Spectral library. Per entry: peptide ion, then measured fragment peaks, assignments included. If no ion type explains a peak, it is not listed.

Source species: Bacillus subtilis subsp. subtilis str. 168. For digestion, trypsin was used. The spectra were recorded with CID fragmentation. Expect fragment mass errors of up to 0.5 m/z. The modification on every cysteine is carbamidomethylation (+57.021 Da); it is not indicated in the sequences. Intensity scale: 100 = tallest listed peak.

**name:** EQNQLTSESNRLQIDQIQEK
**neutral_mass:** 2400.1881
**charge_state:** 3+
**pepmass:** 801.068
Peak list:
- 482.19 (19) [b4-H2O]
- 595.30 (16) [b5-H2O]
- 636.02 (10) [y10 2+]
- 645.48 (3) [y5]
- 693.17 (8) [y11 2+]
- 696.41 (13) [b6-H2O]
- 736.71 (21) [y12 2+]
- 758.43 (20) [y19 3+]
- 760.40 (14) [y6]
- 761.42 (5) [y6 M+1]
- 783.46 (20) [b7-H2O]
- 844.62 (64) [y14 2+]
- 873.49 (17) [y7]
- 874.57 (5) [y7 M+1]
- 895.19 (100) [y15 2+]
- 951.75 (41) [y16 2+]
- 1001.59 (8) [y8]
- 1002.59 (5) [y8 M+1]
- 1015.89 (10) [y17 2+]
- 1072.88 (27) [y18 2+]
- 1114.76 (3) [y9]
Match confidence: 0.99

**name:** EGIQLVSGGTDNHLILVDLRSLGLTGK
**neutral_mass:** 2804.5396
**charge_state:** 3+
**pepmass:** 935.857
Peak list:
- 410.19 (4) [b4-H2O]
- 523.27 (8) [b5-H2O]
- 541.35 (3) [b5]
- 640.44 (3) [b6]
- 824.68 (2) [b16 2+]
- 830.55 (9) [y24-H2O 3+ or y24-NH3 3+]
- 944.69 (4) [y9]
- 945.67 (1) [y9 M+1]
- 1011.88 (12) [y19 2+]
- 1040.44 (34) [y20 2+]
- 1083.96 (100) [y21 2+]
- 1133.55 (50) [y22 2+]
- 1190.00 (19) [y23 2+]
Match confidence: 0.99

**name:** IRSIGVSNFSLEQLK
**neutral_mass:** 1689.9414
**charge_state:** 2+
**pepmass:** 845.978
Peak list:
- 370.26 (11) [y3-H2O]
- 371.29 (37) [y3-NH3]
- 388.27 (19) [y3]
- 499.31 (14) [a5 or y4-H2O]
- 517.37 (13) [y4]
- 598.49 (22) [a6]
- 626.40 (47) [b6]
- 630.40 (15) [y5]
- 713.59 (13) [b7]
- 716.51 (15) [b13 2+]
- 717.42 (27) [y6]
- 718.49 (11) [y6 M+1]
- 772.91 (13) [b14 2+]
- 827.52 (24) [b8]
- 837.28 (100) [prec-H2O 2+]
- 974.56 (45) [b9]
- 975.70 (12) [b9 M+1]
- 1061.61 (44) [b10]
- 1062.61 (16) [b10 M+1]
- 1065.62 (31) [y9]
- 1066.60 (14) [y9 M+1]
- 1174.65 (60) [b11]
- 1175.67 (31) [b11 M+1]
- 1221.74 (20) [y11]
- 1222.71 (13) [y11 M+1]
- 1303.76 (84) [b12]
- 1304.74 (53) [b12 M+1]
- 1421.75 (11) [y13]
- 1431.82 (67) [b13]
- 1432.78 (52) [b13 M+1]
- 1544.87 (41) [b14]
- 1545.92 (37) [b14 M+1]
Match confidence: 0.99